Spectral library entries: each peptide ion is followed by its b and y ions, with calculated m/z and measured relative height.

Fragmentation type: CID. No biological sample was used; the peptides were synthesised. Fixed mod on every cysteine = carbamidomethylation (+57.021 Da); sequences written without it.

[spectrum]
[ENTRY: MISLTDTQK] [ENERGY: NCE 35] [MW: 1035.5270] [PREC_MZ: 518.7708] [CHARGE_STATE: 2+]
mz 792.410 intens 999 y7
mz 245.132 intens 230 b2
mz 592.294 intens 140 y5
mz 705.378 intens 80 y6
mz 491.246 intens 50 y4
mz 905.494 intens 50 y8
mz 332.164 intens 40 b3
mz 246.127 intens 20 y4++
mz 376.219 intens 20 y3
mz 445.248 intens 20 b4
mz 453.251 intens 20 y8++
mz 546.296 intens 20 b5
mz 661.323 intens 20 b6
mz 890.429 intens 10 b8

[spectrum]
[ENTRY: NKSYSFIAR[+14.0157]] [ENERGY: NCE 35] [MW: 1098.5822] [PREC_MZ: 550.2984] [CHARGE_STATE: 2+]
mz 857.452 intens 999 y7
mz 770.420 intens 430 y6
mz 493.241 intens 200 b4
mz 243.145 intens 160 b2
mz 607.356 intens 160 y5
mz 330.177 intens 90 b3
mz 520.324 intens 70 y4
mz 373.256 intens 30 y3
mz 840.425 intens 30 b7
mz 260.172 intens 20 y2
mz 580.273 intens 20 b5
mz 911.462 intens 20 b8
mz 189.135 intens 10 y1
mz 420.716 intens 10 b7++
mz 727.341 intens 10 b6

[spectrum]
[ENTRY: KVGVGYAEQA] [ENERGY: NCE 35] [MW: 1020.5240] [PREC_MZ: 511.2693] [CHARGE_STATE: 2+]
mz 466.745 intens 999 b9++
mz 804.425 intens 589 b8
mz 604.345 intens 400 b6
mz 384.261 intens 340 b4
mz 675.382 intens 280 b7
mz 638.278 intens 220 y6
mz 418.193 intens 180 y4
mz 218.114 intens 150 y2
mz 794.368 intens 150 y8
mz 402.716 intens 100 b8++
mz 441.282 intens 70 b5
mz 228.171 intens 60 b2
mz 347.156 intens 60 y3
mz 932.484 intens 60 b9
mz 581.257 intens 40 y5
mz 737.346 intens 40 y7
mz 285.192 intens 30 b3

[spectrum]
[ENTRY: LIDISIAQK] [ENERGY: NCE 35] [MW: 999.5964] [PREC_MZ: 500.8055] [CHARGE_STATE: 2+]
mz 774.436 intens 999 y7
mz 227.175 intens 250 b2
mz 546.325 intens 210 y5
mz 342.202 intens 120 b3
mz 659.409 intens 110 y6
mz 455.286 intens 70 b4
mz 459.293 intens 50 y4
mz 346.208 intens 40 y3
mz 542.318 intens 30 b5
mz 854.498 intens 30 b8
mz 887.520 intens 30 y8
mz 275.171 intens 20 y2
mz 444.263 intens 20 y8++
mz 655.403 intens 20 b6
mz 147.113 intens 10 y1

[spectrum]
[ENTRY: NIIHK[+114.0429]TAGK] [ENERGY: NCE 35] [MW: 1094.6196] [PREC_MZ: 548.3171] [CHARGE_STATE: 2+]
mz 755.416 intens 999 y6
mz 434.754 intens 989 y7++
mz 868.500 intens 759 y7
mz 618.357 intens 450 y5
mz 491.296 intens 390 y8++
mz 228.134 intens 270 b2
mz 378.212 intens 210 y6++
mz 341.218 intens 190 b3
mz 376.219 intens 180 y4
mz 478.277 intens 160 b4
mz 892.500 intens 160 b7
mz 720.415 intens 110 b5
mz 949.521 intens 100 b8
mz 204.134 intens 70 y2
mz 275.171 intens 70 y3
mz 821.463 intens 60 b6
mz 475.264 intens 20 b8++

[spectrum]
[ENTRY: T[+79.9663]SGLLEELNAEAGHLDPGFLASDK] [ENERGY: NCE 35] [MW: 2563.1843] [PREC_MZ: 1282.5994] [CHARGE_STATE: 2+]
mz 834.436 intens 999 y8
mz 1192.092 intens 130 y23++
mz 1730.763 intens 130 b16
mz 1615.736 intens 120 b15
mz 1327.664 intens 100 y13
mz 949.463 intens 90 y9
mz 1148.576 intens 90 y22++
mz 1256.627 intens 80 y12
mz 1062.547 intens 60 y10
mz 1063.524 intens 60 y20++
mz 1199.605 intens 50 y11
mz 1456.707 intens 50 y14
mz 942.922 intens 40 b18++
mz 1527.744 intens 40 y15
mz 1641.787 intens 40 y16
mz 420.209 intens 30 y4
mz 533.293 intens 30 y5
mz 1006.982 intens 30 y19++
mz 1754.871 intens 30 y17
mz 680.361 intens 20 y6
mz 808.372 intens 20 b15++
mz 1037.455 intens 20 b9
mz 1120.066 intens 20 y21++
mz 1152.033 intens 20 b22++
mz 1209.547 intens 20 b23++
mz 1237.535 intens 20 b11
mz 1883.913 intens 20 y18
mz 1884.838 intens 20 b18
mz 737.383 intens 10 y7
mz 914.412 intens 10 b17++
mz 1072.999 intens 10 b20++
mz 1108.492 intens 10 b10
mz 1308.572 intens 10 b12
mz 1502.652 intens 10 b14

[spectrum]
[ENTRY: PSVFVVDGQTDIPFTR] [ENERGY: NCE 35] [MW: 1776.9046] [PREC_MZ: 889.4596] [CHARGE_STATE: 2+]
mz 520.288 intens 999 y4
mz 1258.631 intens 509 b12
mz 1034.526 intens 420 y9
mz 1248.622 intens 400 y11
mz 1149.553 intens 320 y10
mz 744.393 intens 300 b7
mz 633.372 intens 250 y5
mz 1145.547 intens 220 b11
mz 629.366 intens 190 b6
mz 849.446 intens 180 y7
mz 1347.690 intens 120 y12
mz 530.297 intens 100 b5
mz 748.399 intens 100 y6
mz 929.473 intens 90 b9
mz 431.229 intens 80 b4
mz 747.883 intens 80 y13++
mz 977.505 intens 70 y8
mz 1494.759 intens 70 y13
mz 674.349 intens 60 y12++
mz 801.414 intens 50 b8
mz 840.933 intens 50 y15++
mz 1030.520 intens 50 b10
mz 284.160 intens 40 b3
mz 797.417 intens 40 y14++
mz 1502.753 intens 40 b14
mz 423.235 intens 30 y3
mz 489.256 intens 30 y8++
mz 1603.800 intens 30 b15
mz 517.767 intens 20 y9++
mz 1593.827 intens 10 y14

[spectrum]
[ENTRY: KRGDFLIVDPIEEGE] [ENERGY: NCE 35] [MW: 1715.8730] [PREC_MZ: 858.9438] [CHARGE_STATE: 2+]
mz 1044.584 intens 999 b9
mz 673.304 intens 789 y6
mz 929.557 intens 270 b8
mz 756.906 intens 220 b13++
mz 830.488 intens 150 b7
mz 785.417 intens 140 b14++
mz 788.331 intens 130 y7
mz 692.385 intens 100 b12++
mz 717.404 intens 70 b6
mz 1254.720 intens 60 b11
mz 457.252 intens 50 b4
mz 463.167 intens 40 y4
mz 887.399 intens 40 y8
mz 794.896 intens 30 y14++
mz 1000.483 intens 30 y9
mz 1260.636 intens 30 y11
mz 1383.763 intens 30 b12
mz 604.320 intens 20 b5
mz 576.251 intens 10 y5
mz 627.864 intens 10 b11++

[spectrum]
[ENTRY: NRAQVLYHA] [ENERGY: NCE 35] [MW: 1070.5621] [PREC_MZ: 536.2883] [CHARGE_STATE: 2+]
mz 491.764 intens 999 b8++
mz 845.463 intens 909 b7
mz 682.399 intens 330 b6
mz 227.114 intens 220 y2
mz 390.177 intens 150 y3
mz 569.315 intens 110 b5
mz 503.261 intens 70 y4
mz 470.247 intens 50 b4
mz 602.330 intens 40 y5
mz 271.151 intens 30 b2
mz 423.235 intens 30 b7++
mz 801.425 intens 30 y7
mz 342.188 intens 20 b3
mz 479.267 intens 20 y8++

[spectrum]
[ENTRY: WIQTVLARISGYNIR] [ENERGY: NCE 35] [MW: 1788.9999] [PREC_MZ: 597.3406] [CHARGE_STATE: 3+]
mz 745.926 intens 999 y13++
mz 581.838 intens 320 y10++
mz 681.896 intens 170 y12++
mz 584.846 intens 140 b10++
mz 802.468 intens 110 y14++
mz 631.372 intens 80 y11++
mz 300.171 intens 70 b2
mz 525.296 intens 60 y9++
mz 622.331 intens 60 y5
mz 709.363 intens 60 y6
mz 484.787 intens 50 b8++
mz 822.447 intens 50 y7
mz 428.229 intens 40 b3
mz 489.778 intens 40 y8++
mz 541.329 intens 30 b9++
mz 565.309 intens 30 y4
mz 628.345 intens 30 b5
mz 283.158 intens 20 y4++
mz 411.727 intens 20 y7++
mz 529.277 intens 20 b4
mz 808.451 intens 20 b14++
mz 613.356 intens 10 b11++
mz 741.429 intens 10 b6
mz 812.466 intens 10 b7

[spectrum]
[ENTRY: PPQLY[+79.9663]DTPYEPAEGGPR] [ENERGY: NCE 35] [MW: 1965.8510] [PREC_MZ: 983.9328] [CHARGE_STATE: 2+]
mz 683.347 intens 999 y7
mz 1072.506 intens 989 y10
mz 1173.553 intens 879 y11
mz 935.406 intens 869 y16++
mz 794.312 intens 719 b6
mz 1284.518 intens 410 b10
mz 812.390 intens 270 y8
mz 975.453 intens 210 y9
mz 895.360 intens 200 b7
mz 386.215 intens 170 y4
mz 679.285 intens 170 b5
mz 1155.476 intens 160 b9
mz 1288.580 intens 140 y12
mz 1531.610 intens 100 y13
mz 1581.651 intens 100 b13
mz 436.255 intens 70 b4
mz 1644.694 intens 70 y14
mz 515.257 intens 60 y5
mz 886.880 intens 40 y15++
mz 323.171 intens 30 b3
mz 766.309 intens 30 y13++
mz 1381.571 intens 30 b11
mz 1452.608 intens 30 b12
mz 1695.694 intens 30 b15
mz 1638.672 intens 20 b14
mz 1792.747 intens 20 b16
mz 329.193 intens 10 y3
mz 536.757 intens 10 y10++
mz 586.294 intens 10 y6
mz 822.851 intens 10 y14++

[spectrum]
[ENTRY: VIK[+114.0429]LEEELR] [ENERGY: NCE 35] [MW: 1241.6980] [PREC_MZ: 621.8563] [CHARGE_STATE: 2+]
mz 515.780 intens 999 y7++
mz 788.415 intens 609 y6
mz 675.331 intens 280 y5
mz 455.298 intens 260 b3
mz 1030.553 intens 260 y7
mz 572.322 intens 160 y8++
mz 546.288 intens 130 y4
mz 288.203 intens 110 y2
mz 568.382 intens 110 b4
mz 1068.594 intens 80 b8
mz 417.246 intens 70 y3
mz 697.424 intens 70 b5
mz 955.509 intens 70 b7
mz 826.467 intens 40 b6
mz 213.160 intens 30 b2